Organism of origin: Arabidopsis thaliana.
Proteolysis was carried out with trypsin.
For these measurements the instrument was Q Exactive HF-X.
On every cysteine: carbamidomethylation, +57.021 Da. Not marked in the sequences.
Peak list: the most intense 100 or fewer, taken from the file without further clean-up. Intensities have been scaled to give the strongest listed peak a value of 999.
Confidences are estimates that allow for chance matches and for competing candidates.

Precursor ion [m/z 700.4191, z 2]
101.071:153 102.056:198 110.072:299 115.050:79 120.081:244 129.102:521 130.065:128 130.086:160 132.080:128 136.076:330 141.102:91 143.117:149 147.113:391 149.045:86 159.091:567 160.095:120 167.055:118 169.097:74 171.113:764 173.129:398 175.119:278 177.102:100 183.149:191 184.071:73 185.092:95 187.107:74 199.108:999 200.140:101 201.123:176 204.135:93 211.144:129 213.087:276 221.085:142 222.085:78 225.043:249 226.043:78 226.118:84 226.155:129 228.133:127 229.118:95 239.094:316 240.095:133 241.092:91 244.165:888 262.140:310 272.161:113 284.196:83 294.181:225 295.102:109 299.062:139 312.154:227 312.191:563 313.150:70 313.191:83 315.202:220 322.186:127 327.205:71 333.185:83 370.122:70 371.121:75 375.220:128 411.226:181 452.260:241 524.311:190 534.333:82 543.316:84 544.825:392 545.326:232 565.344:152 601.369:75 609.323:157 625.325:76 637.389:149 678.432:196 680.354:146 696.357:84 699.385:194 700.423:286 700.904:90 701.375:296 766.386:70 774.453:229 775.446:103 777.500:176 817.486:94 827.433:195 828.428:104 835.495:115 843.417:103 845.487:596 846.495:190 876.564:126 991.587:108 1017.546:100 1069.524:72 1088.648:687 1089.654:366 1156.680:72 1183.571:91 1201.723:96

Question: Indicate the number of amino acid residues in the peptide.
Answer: Its length is 13 residues.

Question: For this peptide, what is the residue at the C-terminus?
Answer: K (lysine).

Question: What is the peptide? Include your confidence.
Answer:
1) TPLPDVVIIHAPK - 99%

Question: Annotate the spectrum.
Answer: 147.113 = y1, 244.165 = y2, 315.202 = y3, 452.260 = y4, 565.344 = y5, 678.432 = y6, 777.500 = y7, 876.564 = y8, 991.587 = y9, 1088.648 = y10, 544.825 = y10 2+, 1201.723 = y11, 601.369 = y11 2+, 199.108 = b2, 312.191 = b3, 835.495 = b8, 543.316 = b10 2+, 1156.680 = b11, 129.102 = y1-H2O, 130.086 = y1-NH3, 226.155 = y2-H2O, 294.181 = b3-H2O, 817.486 = b8-H2O, 171.113 = a2, 284.196 = a3, 700.423 = precursor 2+, 312.154 = internal PDV, 322.186 = internal IHA, 411.226 = internal PDVV, 524.311 = internal PDVVI, 637.389 = internal PDVVII, 110.072 = immonium H, 313.191 = b3 isotope, 545.326 = y10 2+ isotope, 1089.654 = y10 isotope

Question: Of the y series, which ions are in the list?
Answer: y1, y2, y3, y4, y5, y6, y7, y8, y9, y10 and y11.

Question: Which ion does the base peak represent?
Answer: m/z 199.108 is identified as b2, representing the first 2 residues (TP), charge 1+.